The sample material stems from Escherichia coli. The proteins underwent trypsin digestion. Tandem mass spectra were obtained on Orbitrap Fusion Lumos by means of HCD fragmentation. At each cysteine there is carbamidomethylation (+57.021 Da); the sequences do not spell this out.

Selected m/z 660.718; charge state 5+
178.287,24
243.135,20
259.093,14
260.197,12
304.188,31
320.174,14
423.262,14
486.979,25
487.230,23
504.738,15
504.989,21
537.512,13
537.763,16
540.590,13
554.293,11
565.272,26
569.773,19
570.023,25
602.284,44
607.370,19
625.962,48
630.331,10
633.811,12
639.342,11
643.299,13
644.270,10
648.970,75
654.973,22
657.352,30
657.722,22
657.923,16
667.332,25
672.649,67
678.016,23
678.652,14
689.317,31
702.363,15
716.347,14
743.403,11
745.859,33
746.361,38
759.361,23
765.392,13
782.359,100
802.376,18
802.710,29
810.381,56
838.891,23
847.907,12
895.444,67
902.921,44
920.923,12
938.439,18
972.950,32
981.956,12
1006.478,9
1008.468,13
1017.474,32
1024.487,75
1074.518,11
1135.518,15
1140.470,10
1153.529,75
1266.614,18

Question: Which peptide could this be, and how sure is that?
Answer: DKHMTADAAAHEVIEGQASALEELDDEYLK (prob. 0.98)

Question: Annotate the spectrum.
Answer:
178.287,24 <?>
243.135,20 <int. IE>
259.093,14 <int. EE>
260.197,12 <y(2)>
304.188,31 <?>
320.174,14 <?>
423.262,14 <y(3)>
486.979,25 <?>
487.230,23 <?>
504.738,15 <?>
504.989,21 <?>
537.512,13 <?>
537.763,16 <?>
540.590,13 <b(15)+++>
554.293,11 <?>
565.272,26 <?>
569.773,19 <?>
570.023,25 <?>
602.284,44 <b(17)+++>
607.370,19 <?>
625.962,48 <b(18)+++>
630.331,10 <?>
633.811,12 <y(10)++>
639.342,11 <?>
643.299,13 <?>
644.270,10 <?>
648.970,75 <?>
654.973,22 <b(19)+++>
657.352,30 <?>
657.722,22 <?>
657.923,16 <?>
667.332,25 <y(5)>
672.649,67 <?>
678.016,23 <?>
678.652,14 <b(20)+++>
689.317,31 <b(13)++>
702.363,15 <?>
716.347,14 <b(21)+++>
743.403,11 <?>
745.859,33 <b(14)++>
746.361,38 <b(14)++ iso1>
759.361,23 <b(22)+++>
765.392,13 <?>
782.359,100 <y(6)>
802.376,18 <b(23)+++>
802.710,29 <b(23)+++ iso1>
810.381,56 <b(15)++>
838.891,23 <b(16)++>
847.907,12 <?>
895.444,67 <y(7)>
902.921,44 <b(17)++>
920.923,12 <?>
938.439,18 <b(18)++>
972.950,32 <b(19)-H2O++>
981.956,12 <b(19)++>
1006.478,9 <y(8)-H2O>
1008.468,13 <b(20)-H2O++>
1017.474,32 <b(20)++>
1024.487,75 <y(8)>
1074.518,11 <?>
1135.518,15 <y(9)-H2O>
1140.470,10 <?>
1153.529,75 <y(9)>
1266.614,18 <y(10)>

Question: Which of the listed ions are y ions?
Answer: y2, y3, y5, y6, y7, y8, y9 and y10.

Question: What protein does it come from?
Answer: Phosphoenolpyruvate-protein phosphotransferase (ptsI, P08839), residues 95 to 124.

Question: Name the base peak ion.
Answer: For m/z 782.359, the assignment is y(6): the last 6 residues (DDEYLK), charge 1+.